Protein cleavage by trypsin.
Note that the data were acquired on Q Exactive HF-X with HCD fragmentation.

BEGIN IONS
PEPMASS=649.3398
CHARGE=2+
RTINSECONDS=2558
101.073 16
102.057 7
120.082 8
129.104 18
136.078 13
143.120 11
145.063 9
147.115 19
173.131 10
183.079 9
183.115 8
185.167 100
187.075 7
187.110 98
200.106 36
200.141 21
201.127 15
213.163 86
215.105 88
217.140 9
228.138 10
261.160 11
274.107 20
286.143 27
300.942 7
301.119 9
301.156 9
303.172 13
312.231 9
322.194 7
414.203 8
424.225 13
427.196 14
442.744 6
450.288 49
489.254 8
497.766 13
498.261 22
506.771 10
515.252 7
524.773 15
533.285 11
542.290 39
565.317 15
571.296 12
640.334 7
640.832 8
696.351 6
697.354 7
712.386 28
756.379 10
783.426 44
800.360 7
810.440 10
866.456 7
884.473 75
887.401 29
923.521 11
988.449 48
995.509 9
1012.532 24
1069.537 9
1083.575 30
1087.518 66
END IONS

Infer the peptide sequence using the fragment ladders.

Converting the precursor at m/z 649.3398 (2+) to neutral mass gives 1296.665 Da.

The y ladder begins at 19.018 (water plus a proton) and is read from the C-terminus:
y1 147.115: +128.097 = K
y3 450.288: +303.173 = a gap that fits F + R (order open)
y4 565.317: +115.029 = D
y5 712.386: +147.069 = F
y6 783.426: +71.040 = A
y7 884.473: +101.047 = T
y8 1012.532: +128.059 = Q
y9 1083.575: +71.043 = A
Final y -> MH+: 214.10 = a gap that fits D + V (order open)

The b ions, taken from the N-terminus, build up from a proton (1.007):
b2 215.105: +214.098 = a gap that fits D + V (order open)
b3 286.143: +71.038 = A
b4 414.203: +128.060 = Q
b5 515.252: +101.049 = T

What the steps support is [gap 214.098]AQTAFD[gap 303.173]K; they leave the rest open.

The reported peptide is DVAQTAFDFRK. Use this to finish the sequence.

214.098: DV, 214.095 by calculation
303.173: FR, 303.170 by calculation
Calculated mass 1296.646 Da; observed 1296.665 Da.

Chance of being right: 0.99
Interpreted peaks: y1+ (147.115) | y3+ (450.288) | y4+ (565.317) | y5+ (712.386) | y6+ (783.426) | y7+ (884.473) | y7++ (442.744) | y8+ (1012.532) | y8++ (506.771) | y9+ (1083.575) | y9++ (542.290) | b2+ (215.105) | b3+ (286.143) | b4+ (414.203) | b5+ (515.252) | y1-H2O+ (129.104) | y7-H2O+ (866.456) | y8-NH3+ (995.509) | y8-H2O++ (497.766) | y8-NH3++ (498.261) | y9-H2O++ (533.285) | a2+ (187.110) | precursor-H2O++ (640.334) | precursor-NH3++ (640.832) | int. AQ (200.106) | int. AQT (301.156) | Imm-Q (101.073) | Imm-F (120.082)